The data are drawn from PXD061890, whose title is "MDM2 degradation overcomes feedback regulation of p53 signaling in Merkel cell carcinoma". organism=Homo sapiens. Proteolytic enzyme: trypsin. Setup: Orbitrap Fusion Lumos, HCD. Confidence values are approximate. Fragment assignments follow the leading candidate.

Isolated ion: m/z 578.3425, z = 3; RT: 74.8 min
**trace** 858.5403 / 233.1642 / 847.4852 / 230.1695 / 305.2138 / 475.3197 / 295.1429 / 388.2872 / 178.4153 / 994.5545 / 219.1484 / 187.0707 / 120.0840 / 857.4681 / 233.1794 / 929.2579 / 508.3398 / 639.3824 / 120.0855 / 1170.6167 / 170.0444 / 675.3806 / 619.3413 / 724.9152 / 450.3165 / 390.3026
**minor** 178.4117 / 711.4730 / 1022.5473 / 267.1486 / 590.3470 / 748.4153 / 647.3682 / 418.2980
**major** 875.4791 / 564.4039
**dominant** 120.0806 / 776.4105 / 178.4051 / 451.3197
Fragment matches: 451.32 -> y1, 564.40 -> y2, 711.47 -> y3, 858.54 -> y4, 418.30 -> b1, 475.32 -> b2, 590.35 -> b3, 647.37 -> b4, 776.41 -> b5, 875.48 -> b6, 1022.55 -> b7, 857.47 -> b6-H2O, 390.30 -> a1, 748.42 -> a5, 847.49 -> a6, 994.55 -> a7, 187.07 -> int. GE, 267.15 -> int. FF-CO, 295.14 -> int. FF, 120.08 -> imm F, 305.21 -> whole tag
Assignment: (+304.21)-LGDGEVFFLK(+304.21), probability 99%
PTMs: a TMTpro tag on the N-terminus and a TMTpro tag on K10 | Elemental formula: C70[13C]14H131N13[15N]4O21 | Theoretical neutral mass: 1732.0057 Da | Share of listed intensity explained: 77% | Protein: Rho GTPase-activating protein 10 (ARHGAP10, A1A4S6) | Position in protein: 313-322 | Organism: Homo sapiens | Measured neutral mass: 1732.006 Da